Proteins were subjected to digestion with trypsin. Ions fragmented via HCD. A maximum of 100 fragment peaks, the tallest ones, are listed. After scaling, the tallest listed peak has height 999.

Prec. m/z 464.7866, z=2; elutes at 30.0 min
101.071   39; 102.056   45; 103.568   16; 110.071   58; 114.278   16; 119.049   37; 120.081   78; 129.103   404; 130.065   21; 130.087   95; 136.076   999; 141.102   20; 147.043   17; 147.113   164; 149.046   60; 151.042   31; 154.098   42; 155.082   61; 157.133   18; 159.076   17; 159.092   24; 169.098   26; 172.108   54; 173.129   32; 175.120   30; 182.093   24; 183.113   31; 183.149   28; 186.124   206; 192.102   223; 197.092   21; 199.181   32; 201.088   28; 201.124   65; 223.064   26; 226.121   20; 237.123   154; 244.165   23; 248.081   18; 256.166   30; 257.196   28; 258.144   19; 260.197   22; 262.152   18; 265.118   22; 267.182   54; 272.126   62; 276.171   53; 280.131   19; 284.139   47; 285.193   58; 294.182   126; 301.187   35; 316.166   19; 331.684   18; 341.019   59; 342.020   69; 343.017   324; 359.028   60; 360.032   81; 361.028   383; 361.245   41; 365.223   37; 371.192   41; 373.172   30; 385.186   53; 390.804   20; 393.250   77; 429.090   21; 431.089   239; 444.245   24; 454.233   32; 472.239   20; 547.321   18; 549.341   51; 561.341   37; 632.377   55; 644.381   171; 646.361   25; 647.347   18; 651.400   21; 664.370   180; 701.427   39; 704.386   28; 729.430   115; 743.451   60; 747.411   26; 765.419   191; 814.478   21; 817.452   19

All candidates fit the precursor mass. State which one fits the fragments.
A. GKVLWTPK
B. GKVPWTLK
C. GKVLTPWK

Answer: B, GKVPWTLK.

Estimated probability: 0.99
Peak identities:
y1-H2O: 129.103
y1-NH3: 130.087
y1: 147.113
imm(W): 159.092
b2-NH3: 169.098
b4-NH3^2+: 183.113
b2: 186.124
a3: 257.196
y2: 260.197
b3-H2O: 267.182
b3: 285.193
y3: 361.245
b4-NH3: 365.223
y4: 547.321
y5: 644.381
y6: 743.451